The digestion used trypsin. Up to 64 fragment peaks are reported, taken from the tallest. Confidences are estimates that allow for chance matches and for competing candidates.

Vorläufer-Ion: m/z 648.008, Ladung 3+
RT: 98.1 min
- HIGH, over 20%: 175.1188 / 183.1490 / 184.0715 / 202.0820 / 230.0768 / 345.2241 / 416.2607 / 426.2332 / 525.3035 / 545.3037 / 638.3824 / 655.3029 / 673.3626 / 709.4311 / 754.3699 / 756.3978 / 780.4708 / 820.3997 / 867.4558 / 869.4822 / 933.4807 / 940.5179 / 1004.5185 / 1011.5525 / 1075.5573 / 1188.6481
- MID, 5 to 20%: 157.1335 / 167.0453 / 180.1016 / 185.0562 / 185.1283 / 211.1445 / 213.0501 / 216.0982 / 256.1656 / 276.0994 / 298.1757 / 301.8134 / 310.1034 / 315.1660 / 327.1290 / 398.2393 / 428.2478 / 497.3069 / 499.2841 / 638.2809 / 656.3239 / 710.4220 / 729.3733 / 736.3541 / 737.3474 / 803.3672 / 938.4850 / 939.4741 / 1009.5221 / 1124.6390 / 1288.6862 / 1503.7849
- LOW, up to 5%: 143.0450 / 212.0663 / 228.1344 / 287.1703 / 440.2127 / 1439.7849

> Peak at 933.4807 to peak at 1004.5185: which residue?
A gap of 71.0378 fits alanine (A), residue mass 71.0371.

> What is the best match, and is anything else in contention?
NDPLSGAVIAAIM(ox)QEAGLR (very strong)

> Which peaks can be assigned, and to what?
internal IA-CO: 157.1335
y(1)+: 175.1188
internal PL-CO: 183.1490
internal IA: 185.1283
a(2)+: 202.0820
internal PL: 211.1445
b(2)-H2O+: 212.0663
b(2)-NH3+: 213.0501
internal SGA: 216.0982
internal GAV: 228.1344
b(2)+: 230.0768
internal IAA: 256.1656
internal M(ox)Q: 276.0994
internal PLS: 298.1757
b(3)-NH3+: 310.1034
internal SGAV: 315.1660
b(3)+: 327.1290
y(3)+: 345.2241
y(4)+: 416.2607
internal PLSGA: 426.2332
b(4)+: 440.2127
internal PLSGAV: 525.3035
y(5)+: 545.3037
b(7)-NH3+: 638.2809
b(7)+: 655.3029
y(6)+: 673.3626
b(8)-H2O+: 736.3541
b(8)-NH3+: 737.3474
b(8)+: 754.3699
y(7)-CH4SO+: 756.3978
y(7)-NH3+: 803.3672
y(7)+: 820.3997
b(9)+: 867.4558
y(8)-CH4SO+: 869.4822
y(8)+: 933.4807
b(10)+: 938.4850
y(9)-CH4SO+: 940.5179
y(9)+: 1004.5185
b(11)+: 1009.5221
y(10)-CH4SO+: 1011.5525
y(10)+: 1075.5573
y(11)-CH4SO+: 1124.6390
y(11)+: 1188.6481

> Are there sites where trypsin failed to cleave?
No, none.

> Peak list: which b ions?
b2, b3, b4, b7, b8, b9, b10 and b11.

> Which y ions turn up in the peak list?
y1, y3, y4, y5, y6, y7, y8, y9, y10 and y11.